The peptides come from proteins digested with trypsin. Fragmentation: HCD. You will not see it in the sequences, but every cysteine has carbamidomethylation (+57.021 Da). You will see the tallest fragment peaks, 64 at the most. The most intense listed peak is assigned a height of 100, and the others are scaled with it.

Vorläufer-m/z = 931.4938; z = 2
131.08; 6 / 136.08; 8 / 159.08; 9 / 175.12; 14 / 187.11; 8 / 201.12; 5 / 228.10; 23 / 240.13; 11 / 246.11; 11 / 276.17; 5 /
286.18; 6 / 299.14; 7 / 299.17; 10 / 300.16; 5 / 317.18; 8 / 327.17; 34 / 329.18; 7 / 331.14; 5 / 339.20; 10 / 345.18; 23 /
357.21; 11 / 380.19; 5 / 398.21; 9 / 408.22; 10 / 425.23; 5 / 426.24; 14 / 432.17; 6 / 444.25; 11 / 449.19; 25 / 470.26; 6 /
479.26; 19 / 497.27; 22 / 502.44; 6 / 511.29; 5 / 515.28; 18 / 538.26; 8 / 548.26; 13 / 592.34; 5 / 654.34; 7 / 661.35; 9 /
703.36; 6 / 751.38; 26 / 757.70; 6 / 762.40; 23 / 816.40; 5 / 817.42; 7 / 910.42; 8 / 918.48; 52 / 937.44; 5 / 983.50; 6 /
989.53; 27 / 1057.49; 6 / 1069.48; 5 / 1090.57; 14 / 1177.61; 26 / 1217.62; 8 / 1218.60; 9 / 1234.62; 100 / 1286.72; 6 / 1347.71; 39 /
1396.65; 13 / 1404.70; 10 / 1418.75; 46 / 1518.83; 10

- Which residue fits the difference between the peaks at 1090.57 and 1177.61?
  That is a gap of 87.04, so it matches serine (S) (residue mass 87.03).

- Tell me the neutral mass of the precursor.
  Evaluating 2 × (m/z − 1.00728) gives 1860.973 Da.

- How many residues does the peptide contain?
  Number of residues: 19.

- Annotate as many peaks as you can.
  131.08 = a(2) | 159.08 = b(2) | 175.12 = y(1) | 187.11 = internal SV | 201.12 = internal VT | 228.10 = b(3)-H2O | 246.11 = b(3) | 286.18 = internal SVV | 317.18 = a(4) | 327.17 = b(4)-H2O | 329.18 = internal AIGS | 345.18 = b(4) | 357.21 = internal ASVV | 426.24 = b(5)-H2O | 432.17 = y(3)-NH3 | 444.25 = b(5) | 449.19 = y(3) | 497.27 = b(6)-H2O | 515.28 = b(6) | 548.26 = y(4) | 661.35 = y(5) | 762.40 = y(6) | 918.48 = y(8) | 989.53 = y(9) | 1090.57 = y(10) | 1177.61 = y(11) | 1234.62 = y(12) | 1347.71 = y(13) | 1418.75 = y(14)

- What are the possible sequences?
  SASVVAIGSTAGVTLVCNR
Certainty: very high, 99%

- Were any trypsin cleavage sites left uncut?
  No.

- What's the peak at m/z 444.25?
  Ion b(5) is the peak at m/z 444.25: the first 5 residues (SASVV), charge 1+.

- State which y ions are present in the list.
  y1, y3, y4, y5, y6, y8, y9, y10, y11, y12, y13 and y14.

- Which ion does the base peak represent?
  The peak at m/z 1234.62 is y(12): the last 12 residues (GSTAGVTLVCNR), charge 1+.